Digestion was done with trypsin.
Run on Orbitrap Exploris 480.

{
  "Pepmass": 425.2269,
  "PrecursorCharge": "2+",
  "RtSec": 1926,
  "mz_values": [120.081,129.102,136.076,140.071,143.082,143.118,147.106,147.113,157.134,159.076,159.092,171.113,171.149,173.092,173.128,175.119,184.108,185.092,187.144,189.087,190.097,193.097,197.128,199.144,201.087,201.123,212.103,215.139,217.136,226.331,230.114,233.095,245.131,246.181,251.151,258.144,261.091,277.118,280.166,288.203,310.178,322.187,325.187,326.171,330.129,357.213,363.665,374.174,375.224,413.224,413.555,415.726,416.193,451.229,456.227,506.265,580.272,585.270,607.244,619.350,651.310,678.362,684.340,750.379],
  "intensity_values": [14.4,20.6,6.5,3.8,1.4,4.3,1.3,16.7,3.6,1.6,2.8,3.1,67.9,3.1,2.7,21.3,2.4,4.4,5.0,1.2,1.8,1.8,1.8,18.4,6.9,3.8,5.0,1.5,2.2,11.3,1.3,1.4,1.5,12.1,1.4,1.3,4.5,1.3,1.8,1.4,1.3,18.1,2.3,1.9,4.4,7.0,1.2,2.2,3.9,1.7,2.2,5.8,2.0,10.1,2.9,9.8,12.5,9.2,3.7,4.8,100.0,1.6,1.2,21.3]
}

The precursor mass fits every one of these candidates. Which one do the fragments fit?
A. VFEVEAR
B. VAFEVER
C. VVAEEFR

Answer: C (VVAEEFR).

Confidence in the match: very strong
Peak identities: 120.081 F immonium, 143.118 int(VA-28), 171.113 int(VA), 171.149 a2, 173.092 int(AE-28), 175.119 y1, 199.144 b2, 201.087 int(AE), 277.118 int(EF), 322.187 y2, 330.129 int(AEE), 451.229 y3, 580.272 y4, 651.310 y5, 750.379 y6